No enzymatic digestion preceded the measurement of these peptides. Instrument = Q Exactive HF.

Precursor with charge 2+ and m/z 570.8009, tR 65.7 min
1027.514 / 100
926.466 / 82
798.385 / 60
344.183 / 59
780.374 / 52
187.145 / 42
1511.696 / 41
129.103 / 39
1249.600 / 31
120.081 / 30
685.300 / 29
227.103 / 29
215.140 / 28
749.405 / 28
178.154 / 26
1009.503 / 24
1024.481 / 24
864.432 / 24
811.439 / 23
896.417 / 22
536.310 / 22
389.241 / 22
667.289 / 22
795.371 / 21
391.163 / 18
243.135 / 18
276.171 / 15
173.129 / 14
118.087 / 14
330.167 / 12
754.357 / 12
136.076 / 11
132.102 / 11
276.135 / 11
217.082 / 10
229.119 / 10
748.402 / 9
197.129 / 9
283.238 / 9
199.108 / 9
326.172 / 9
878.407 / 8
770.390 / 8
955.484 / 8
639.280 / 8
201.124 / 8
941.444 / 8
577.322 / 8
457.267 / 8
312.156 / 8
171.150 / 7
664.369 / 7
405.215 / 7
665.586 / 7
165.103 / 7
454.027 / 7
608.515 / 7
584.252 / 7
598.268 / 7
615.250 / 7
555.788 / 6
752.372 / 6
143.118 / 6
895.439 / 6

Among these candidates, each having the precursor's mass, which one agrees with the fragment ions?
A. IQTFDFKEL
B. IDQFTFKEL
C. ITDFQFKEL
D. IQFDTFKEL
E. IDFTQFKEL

Answer: C (ITDFQFKEL). Series b and y, matched ions: 7 for A, 7 for B, 11 for C, 6 for D and 8 for E.

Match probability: 99%
Peak annotations: {"120.081": "F immonium", "132.102": "y1", "187.145": "a2", "197.129": "b2-18", "215.140": "b2", "243.135": "y2-18", "312.156": "b3-18", "330.167": "b3", "389.241": "y3", "391.163": "DFQ internal", "405.215": "FKE internal", "536.310": "y4", "664.369": "y5", "752.372": "b6", "811.439": "y6", "926.466": "y7", "1009.503": "b8", "1027.514": "y8"}